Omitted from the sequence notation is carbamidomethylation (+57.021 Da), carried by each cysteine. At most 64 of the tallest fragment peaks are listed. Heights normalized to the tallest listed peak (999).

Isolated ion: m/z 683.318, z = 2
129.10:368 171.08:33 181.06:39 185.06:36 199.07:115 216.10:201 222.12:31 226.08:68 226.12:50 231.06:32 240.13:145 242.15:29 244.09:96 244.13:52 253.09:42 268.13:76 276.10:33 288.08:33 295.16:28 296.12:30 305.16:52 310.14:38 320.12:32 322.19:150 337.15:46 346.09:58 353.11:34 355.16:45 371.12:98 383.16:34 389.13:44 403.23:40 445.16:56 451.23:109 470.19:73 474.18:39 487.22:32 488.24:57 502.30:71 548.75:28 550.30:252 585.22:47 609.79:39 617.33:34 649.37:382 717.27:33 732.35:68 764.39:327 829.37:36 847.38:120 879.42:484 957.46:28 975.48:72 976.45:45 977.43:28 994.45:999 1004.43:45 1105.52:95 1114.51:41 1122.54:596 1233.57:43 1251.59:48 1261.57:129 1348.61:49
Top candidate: NEKDDDVVERF (very high, 99%)
PTMs: none
Chemical formula: C57H88N16O23
Share of listed intensity explained: 66%
Bonds covered: 9 of 10
Peak assignments:
994.45: y8
1122.54: y9
879.42: y7
649.37: y5
764.39: y6
550.30: y4
216.10: a2
322.19: y2
451.23: y3
244.09: b2
1105.52: y9-17
470.19: b4-17
226.08: b2-18
346.09: DDD internal
445.16: DDDV internal
244.13: KD internal
305.16: y2-17
1251.59: y10
585.22: b5-17
976.45: y8-18
355.16: b3-17
1233.57: y10-18
474.18: KDDD internal
717.27: b6
487.22: b4
231.06: DD internal
977.43: y8-17

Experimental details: The biological material was derived from Caenorhabditis elegans. The digesting enzyme was chymotrypsin.